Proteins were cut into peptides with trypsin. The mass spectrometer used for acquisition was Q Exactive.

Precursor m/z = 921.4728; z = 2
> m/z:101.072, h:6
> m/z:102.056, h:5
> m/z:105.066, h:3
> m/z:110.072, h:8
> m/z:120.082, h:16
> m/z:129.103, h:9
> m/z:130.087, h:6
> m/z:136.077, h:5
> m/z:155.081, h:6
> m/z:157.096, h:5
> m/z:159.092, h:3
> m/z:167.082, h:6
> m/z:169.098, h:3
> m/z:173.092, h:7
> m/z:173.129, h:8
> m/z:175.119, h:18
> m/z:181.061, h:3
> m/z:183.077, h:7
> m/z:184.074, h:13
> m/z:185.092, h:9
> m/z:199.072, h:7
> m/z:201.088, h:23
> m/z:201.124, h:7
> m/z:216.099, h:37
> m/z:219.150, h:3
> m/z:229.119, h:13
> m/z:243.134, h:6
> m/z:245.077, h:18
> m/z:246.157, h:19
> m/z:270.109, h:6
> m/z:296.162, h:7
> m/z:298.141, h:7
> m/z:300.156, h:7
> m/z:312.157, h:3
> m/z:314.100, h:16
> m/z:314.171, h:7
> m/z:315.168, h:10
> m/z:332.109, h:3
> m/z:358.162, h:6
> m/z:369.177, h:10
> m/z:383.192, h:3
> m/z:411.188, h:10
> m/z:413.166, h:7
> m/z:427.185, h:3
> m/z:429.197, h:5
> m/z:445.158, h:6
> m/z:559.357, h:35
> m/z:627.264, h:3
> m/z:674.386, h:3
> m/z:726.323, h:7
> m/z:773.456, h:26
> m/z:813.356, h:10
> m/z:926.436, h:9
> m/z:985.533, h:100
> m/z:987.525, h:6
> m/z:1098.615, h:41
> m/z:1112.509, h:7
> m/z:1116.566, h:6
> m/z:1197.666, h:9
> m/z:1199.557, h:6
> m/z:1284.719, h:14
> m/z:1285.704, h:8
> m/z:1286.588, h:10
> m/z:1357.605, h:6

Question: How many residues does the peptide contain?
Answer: 17 residues long.

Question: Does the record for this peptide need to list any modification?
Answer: No modification to report.

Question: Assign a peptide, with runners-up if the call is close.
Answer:
1. EAIDESVLPDVDATVLR (prob. 99%)

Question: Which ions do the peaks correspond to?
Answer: 175.119 (y1) | 559.357 (y5) | 674.386 (y6) | 773.456 (y7) | 985.533 (y9) | 1098.615 (y10) | 1284.719 (y12) | 201.088 (b2) | 314.171 (b3) | 429.197 (b4) | 183.077 (b2-H2O) | 296.162 (b3-H2O) | 411.188 (b4-H2O) | 627.264 (b6-H2O) | 726.323 (b7-H2O) | 102.056 (a1) | 173.092 (a2) | 173.129 (internal TV-CO) | 201.124 (internal TV) | 229.119 (internal ID) | 245.077 (internal DE) | 300.156 (internal AID) | 312.157 (internal PDV) | 314.100 (internal DES-H2O) | 332.109 (internal DES) | 358.162 (internal IDE) | 427.185 (internal PDVD)

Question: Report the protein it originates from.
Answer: Actin cytoskeleton-regulatory complex protein SLA1 (NCU02978, V5IRG8), residues 687 to 703.